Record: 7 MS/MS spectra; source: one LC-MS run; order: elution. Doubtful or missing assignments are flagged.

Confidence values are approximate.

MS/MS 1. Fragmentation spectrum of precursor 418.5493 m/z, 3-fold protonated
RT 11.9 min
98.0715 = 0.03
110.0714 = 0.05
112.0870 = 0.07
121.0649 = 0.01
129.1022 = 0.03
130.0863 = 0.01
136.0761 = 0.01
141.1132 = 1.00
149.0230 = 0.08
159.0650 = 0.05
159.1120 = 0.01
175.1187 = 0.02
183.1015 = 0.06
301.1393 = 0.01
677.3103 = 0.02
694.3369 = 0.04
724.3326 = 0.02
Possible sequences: {"RRHEDIQDGK": 0.60}
Assigned peaks:
110.0714: immonium H
112.0870: immonium R-NH3
129.1022: y_1-H2O
130.0863: y_1-NH3
677.3103: b_5-NH3
694.3369: b_5

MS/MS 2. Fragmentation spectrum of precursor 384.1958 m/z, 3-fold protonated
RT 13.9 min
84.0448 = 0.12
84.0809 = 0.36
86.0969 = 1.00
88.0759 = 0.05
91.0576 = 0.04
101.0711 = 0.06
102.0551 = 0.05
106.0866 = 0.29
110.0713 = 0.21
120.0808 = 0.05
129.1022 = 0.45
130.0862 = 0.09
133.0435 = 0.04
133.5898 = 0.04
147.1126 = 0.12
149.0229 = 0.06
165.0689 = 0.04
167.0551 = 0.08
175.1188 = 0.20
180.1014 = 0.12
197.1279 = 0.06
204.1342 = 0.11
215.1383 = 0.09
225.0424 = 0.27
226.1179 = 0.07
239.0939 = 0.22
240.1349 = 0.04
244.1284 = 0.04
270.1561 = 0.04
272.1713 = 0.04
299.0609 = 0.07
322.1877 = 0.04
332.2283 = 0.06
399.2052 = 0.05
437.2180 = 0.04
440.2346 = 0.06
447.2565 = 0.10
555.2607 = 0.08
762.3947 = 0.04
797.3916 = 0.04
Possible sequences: {"IM(+15.99)QDSIDKGK": 0.99}
Calculated mass: 1149.5700 Da
Backbone bonds with an ion: 5 of 9
Species: Schistosoma mansoni
Order not shown by the fragments: I1-Q3, D4-I6
Assigned peaks:
84.0448: immonium Q-NH3
84.0809: immonium K-NH3
86.0969: immonium L/I
101.0711: immonium Q
129.1022: y_1-H2O
130.0862: y_1-NH3
147.1126: y_1
197.1279: b_2-CH4SO
204.1342: y_2
332.2283: y_3
437.2180: y_8-NH3 2+
447.2565: y_4
762.3947: y_7

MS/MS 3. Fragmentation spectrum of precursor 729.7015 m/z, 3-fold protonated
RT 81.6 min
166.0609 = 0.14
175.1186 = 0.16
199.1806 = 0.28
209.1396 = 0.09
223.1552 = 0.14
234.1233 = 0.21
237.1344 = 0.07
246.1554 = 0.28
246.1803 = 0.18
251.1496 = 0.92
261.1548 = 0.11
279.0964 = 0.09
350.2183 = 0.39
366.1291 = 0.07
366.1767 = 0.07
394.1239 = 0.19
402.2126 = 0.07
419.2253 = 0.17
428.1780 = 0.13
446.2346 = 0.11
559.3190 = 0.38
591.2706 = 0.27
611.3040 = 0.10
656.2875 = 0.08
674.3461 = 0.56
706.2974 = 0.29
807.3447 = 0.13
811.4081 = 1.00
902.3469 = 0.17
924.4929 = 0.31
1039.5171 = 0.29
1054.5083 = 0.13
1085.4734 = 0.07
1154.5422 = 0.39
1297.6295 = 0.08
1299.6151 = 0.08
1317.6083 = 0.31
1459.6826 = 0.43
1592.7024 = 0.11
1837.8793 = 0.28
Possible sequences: {"LHVPSNELDKNESLSYDVK": 0.90}
Calculated mass: 2186.0855 Da
Backbone bonds with an ion: 7 of 18
Order not shown by the fragments: L1-H2, P4-L8, D9-K10, N11-E12, S13-L14, S15-D17, V18-K19
Assigned peaks:
223.1552: a_2
246.1803: y_2
251.1496: b_2
350.2183: b_3
366.1291: int SYD
428.1780: int PSNE
611.3040: y_5
656.2875: int PSNELD
811.4081: y_7
1054.5083: y_9
1297.6295: y_11
1837.8793: y_16
Probable co-eluting peptide: AAYDDLHDLAEAR (2+, m/z 730.34): y_1 175.1186, y_2 246.1554, y_4 446.2346, y_5 559.3190, y_6 674.3461, y_8 924.4929, y_9 1039.5171, y_10 1154.5422, y_11 1317.6083

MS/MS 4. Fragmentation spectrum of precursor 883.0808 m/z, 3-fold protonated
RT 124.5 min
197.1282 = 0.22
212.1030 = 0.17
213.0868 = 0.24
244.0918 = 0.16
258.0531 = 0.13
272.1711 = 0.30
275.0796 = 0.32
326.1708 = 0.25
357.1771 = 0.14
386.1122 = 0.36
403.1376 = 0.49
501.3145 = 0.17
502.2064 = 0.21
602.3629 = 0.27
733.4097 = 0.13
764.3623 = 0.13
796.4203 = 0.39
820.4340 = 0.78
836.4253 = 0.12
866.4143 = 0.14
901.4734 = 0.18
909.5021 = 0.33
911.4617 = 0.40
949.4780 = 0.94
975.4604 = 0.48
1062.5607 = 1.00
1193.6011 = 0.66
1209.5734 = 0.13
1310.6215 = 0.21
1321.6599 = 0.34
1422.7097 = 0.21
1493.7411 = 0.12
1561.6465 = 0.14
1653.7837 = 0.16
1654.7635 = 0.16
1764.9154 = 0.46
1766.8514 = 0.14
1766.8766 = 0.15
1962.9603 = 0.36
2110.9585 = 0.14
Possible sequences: {"KPDIVNEIIC(+57.02)C(+57.02)C(+57.02)NNHEIMM(+15.99)LK": 0.30, "KPDIVNEIIC(+57.02)C(+57.02)C(+57.02)NNHEIM(+15.99)MLK": 0.25}
These differ only in where the modification sits.
Assigned peaks for the leading candidate:
796.4203: b_7
909.5021: b_8
1561.6465: y_12-CH4SO

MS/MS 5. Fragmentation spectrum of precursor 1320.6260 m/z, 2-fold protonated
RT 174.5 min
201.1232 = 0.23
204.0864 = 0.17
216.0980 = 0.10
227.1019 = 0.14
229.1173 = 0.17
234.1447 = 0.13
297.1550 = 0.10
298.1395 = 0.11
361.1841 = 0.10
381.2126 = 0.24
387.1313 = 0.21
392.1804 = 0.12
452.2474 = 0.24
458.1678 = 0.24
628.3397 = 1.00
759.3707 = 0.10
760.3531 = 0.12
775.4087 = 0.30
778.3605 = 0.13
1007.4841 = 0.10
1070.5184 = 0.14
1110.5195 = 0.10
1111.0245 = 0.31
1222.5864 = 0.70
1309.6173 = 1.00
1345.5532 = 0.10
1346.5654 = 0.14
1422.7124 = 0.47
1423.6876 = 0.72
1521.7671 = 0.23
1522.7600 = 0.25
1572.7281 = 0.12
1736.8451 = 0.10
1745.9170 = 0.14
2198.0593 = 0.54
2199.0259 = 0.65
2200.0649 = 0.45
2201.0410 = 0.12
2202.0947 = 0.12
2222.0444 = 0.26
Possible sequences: {"ADQEIGMFSHDNIIC(+57.02)GITSVAFSK": 0.60}
Assigned peaks:
234.1447: y_2
381.2126: y_3
452.2474: y_4
1345.5532: b_12
1346.5654: b_12 isotope

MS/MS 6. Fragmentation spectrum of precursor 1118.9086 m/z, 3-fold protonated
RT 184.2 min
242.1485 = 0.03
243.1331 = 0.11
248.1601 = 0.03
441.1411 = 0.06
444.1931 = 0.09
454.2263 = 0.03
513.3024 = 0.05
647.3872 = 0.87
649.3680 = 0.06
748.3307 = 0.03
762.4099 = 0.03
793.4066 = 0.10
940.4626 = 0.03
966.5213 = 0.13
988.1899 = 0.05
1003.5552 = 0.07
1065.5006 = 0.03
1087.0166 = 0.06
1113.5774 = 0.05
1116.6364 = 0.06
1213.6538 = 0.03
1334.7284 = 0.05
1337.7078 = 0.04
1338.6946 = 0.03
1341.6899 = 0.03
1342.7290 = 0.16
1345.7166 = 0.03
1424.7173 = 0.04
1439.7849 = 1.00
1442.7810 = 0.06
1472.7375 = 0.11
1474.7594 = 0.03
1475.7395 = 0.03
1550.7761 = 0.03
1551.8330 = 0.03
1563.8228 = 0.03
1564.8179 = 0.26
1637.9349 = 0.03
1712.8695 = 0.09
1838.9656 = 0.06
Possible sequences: {"KLVGDPNLEFVEMPAM(+15.99)QPPEIQIDPYLVR": 0.85, "KLVGDPNLEFVEM(+15.99)PAMQPPEIQIDPYLVR": 0.05}
These differ only in where the modification sits.
Calculated mass: 3353.7040 Da
Backbone bonds with an ion: 11 of 28
Species: Schistosoma mansoni
Order not shown by the fragments: K1-D5, P6-E9, V11-E12, P14-Q17, P19-E20, Q22-I23, P25-R29
Assigned peaks for the leading candidate:
242.1485: int IQ
243.1331: int LE
454.2263: int PNLE
513.3024: b_5
647.3872: y_5
762.4099: y_6
966.5213: b_9
1003.5552: y_8
1113.5774: b_10
1116.6364: y_9
1341.6899: b_12
1342.7290: y_11
1439.7849: y_12
1472.7375: b_13

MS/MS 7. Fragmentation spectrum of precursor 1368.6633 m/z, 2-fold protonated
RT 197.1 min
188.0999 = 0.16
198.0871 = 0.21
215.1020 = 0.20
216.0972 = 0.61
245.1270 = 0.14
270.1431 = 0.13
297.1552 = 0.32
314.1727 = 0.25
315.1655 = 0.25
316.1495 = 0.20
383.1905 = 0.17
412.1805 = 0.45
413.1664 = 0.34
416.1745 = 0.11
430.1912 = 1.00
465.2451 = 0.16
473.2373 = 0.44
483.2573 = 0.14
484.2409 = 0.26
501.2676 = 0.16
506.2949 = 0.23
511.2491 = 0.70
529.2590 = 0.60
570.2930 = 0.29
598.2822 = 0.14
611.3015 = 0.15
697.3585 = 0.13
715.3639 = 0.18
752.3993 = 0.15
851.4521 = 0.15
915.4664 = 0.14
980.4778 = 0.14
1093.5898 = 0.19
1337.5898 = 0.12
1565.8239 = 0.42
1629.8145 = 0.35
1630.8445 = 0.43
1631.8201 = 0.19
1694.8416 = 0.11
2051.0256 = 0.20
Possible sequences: {"NTVDVVSVNDPFIDLEYM(+15.99)VYM(+15.99)IK": 0.90}
Calculated mass: 2735.3074 Da
Backbone bonds with an ion: 6 of 22
Order not shown by the fragments: N1-T2, V6-S7, V8-V19, Y20-K23
Assigned peaks:
188.0999: a_2
198.0871: b_2-H2O
215.1020: int VD
216.0972: b_2
245.1270: int PF
297.1552: b_3-H2O
315.1655: b_3
316.1495: int TVD
412.1805: b_4-H2O
413.1664: b_4-NH3
416.1745: int SVND
430.1912: b_4
473.2373: int DPFI
501.2676: a_5
506.2949: y_4-CH4SO
511.2491: b_5-H2O
529.2590: b_5
570.2930: y_4
611.3015: b_6-NH3
715.3639: b_7
752.3993: y_6-CH4SO
915.4664: y_7-CH4SO
1629.8145: y_13-CH4SO

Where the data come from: In terms of species, the sample is from Schistosoma mansoni. The sample: material: male posterior third (back end); time: adult, 45 days after mouse infection; sex: male. The digesting enzyme was trypsin.